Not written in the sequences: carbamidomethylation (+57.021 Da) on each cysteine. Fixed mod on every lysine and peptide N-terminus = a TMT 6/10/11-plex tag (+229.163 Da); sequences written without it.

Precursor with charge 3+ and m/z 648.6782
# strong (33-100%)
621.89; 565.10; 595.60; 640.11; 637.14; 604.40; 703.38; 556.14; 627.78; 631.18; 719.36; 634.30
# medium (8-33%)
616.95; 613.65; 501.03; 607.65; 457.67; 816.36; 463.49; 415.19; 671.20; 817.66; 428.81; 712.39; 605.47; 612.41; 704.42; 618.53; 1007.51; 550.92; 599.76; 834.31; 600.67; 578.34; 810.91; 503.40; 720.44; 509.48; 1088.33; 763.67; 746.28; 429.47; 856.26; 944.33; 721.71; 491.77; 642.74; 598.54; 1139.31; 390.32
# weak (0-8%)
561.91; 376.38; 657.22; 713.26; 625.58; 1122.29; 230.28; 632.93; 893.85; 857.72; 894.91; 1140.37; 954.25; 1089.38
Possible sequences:
- LCTDHGSQLVTITNR (high, 99%)
Formula: C78[13C]4H139N24[15N]O27S
Precursor error: +1.6 ppm
Explained intensity: 34%
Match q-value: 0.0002
Neutral mass: 1943.013 Da
Ions assigned: 390.32 y3, 428.81 b5 2+, 491.77 b7-H2O 2+, 501.03 b7 2+, 503.40 y4 or b2, 565.10 b8 2+, 604.40 y5 or b3, 612.41 b9-H2O 2+, 613.65 y11 2+, 642.74 prec-H2O 3+, 671.20 y12 2+ or b10 2+, 703.38 y6, 704.42 y6 isotope, 712.39 b11-H2O 2+ or y13-H2O 2+, 719.36 b4, 720.44 b4 isotope, 721.71 y13 2+ or b11 2+, 816.36 y7, 856.26 b5

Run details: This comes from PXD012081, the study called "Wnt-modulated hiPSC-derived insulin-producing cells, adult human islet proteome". The biological material was derived from Homo sapiens. Enzymatic digestion was performed using trypsin. Mass spectrometer: Orbitrap Fusion. Fragmentation method: CID. Fragment m/z values are accurate only to about 0.5.